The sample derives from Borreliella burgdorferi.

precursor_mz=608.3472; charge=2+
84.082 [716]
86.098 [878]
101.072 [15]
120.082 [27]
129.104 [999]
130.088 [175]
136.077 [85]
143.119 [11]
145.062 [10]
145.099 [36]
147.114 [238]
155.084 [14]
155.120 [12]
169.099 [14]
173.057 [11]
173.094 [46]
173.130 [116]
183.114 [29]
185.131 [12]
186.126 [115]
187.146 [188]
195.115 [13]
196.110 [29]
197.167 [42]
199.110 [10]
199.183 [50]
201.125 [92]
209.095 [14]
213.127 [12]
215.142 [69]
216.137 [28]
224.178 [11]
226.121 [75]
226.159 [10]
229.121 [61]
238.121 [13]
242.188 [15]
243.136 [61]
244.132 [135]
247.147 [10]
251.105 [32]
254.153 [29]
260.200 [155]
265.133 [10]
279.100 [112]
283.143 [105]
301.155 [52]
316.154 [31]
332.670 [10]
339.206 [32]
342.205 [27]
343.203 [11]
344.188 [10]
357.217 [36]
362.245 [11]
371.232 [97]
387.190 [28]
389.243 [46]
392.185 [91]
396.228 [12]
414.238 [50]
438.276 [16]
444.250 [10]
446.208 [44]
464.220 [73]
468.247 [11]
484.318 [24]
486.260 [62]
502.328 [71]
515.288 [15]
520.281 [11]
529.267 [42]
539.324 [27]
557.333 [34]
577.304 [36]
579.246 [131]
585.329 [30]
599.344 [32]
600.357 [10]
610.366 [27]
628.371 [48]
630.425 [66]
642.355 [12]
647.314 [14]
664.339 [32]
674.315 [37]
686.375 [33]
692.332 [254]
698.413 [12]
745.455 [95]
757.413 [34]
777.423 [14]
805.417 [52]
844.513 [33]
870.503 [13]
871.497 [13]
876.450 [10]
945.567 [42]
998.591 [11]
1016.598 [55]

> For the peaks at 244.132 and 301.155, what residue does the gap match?
Observed 57.023, residue mass 57.021, matched to glycine (G).

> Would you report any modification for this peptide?
Yes, this peptide carries deamidation on N2.

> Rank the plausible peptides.
1) KN(deam)GIEVNAKNK (confidence 99%)

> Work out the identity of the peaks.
{"84.082": "imm(K-NH3)", "86.098": "imm(L/I)", "129.104": "y1-H2O", "130.088": "y1-NH3", "147.114": "y1", "216.137": "a2", "226.121": "b2-H2O", "244.132": "b2", "283.143": "b3-H2O", "301.155": "b3", "342.205": "int(IEV)", "343.203": "int(IEV) isotope", "396.228": "b4-H2O", "414.238": "b4", "599.344": "precursor-H2O(2+)", "642.355": "b6"}

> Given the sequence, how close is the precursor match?
That is an error of +14.8 ppm, since the calculated m/z is 608.3382.

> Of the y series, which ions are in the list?
y1.

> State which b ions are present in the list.
b2, b3, b4 and b6.